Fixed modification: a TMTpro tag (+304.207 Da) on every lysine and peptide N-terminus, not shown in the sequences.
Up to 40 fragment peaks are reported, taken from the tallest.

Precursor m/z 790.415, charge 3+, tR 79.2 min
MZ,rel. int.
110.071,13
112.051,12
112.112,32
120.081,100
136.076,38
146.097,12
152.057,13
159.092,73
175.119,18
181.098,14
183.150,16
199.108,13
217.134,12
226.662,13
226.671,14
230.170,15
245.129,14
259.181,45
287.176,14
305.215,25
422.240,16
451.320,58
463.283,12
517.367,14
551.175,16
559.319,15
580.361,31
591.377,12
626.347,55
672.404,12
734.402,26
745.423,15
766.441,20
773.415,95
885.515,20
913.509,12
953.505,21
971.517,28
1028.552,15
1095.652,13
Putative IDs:
1. GTYFPTWEGLFWEK: 99%
Monoisotopic mass: 2368.2389 Da; Bonds covered: 8 of 13; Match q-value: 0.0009; From protein: Pre-mRNA-processing-splicing factor 8 (PRPF8, Q6P2Q9); Protein positions: 1492-1505; Order taken from the database: G1-T2, P5-T6, W7-L10
Fragment ions:
451.320	y1
580.361	y2
766.441	y3
913.509	y4
463.283	b2
626.347	b3
773.415	b4
971.517	b6
953.505	b6-H2O
745.423	a4
181.098	internal PT-H2O
199.108	internal PT
217.134	internal FP-CO
245.129	internal FP
120.081	Imm-F
136.076	Imm-Y
159.092	Imm-W
305.215	tag ion

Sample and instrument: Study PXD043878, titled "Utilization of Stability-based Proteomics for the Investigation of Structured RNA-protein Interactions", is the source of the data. Source organism: Homo sapiens. Sample conditions: strain: LNCaP; material: nuclear lysate. Proteins were cut into peptides with trypsin. The peptide ions were fragmented by HCD; the mass spectrometer was Orbitrap Exploris 480.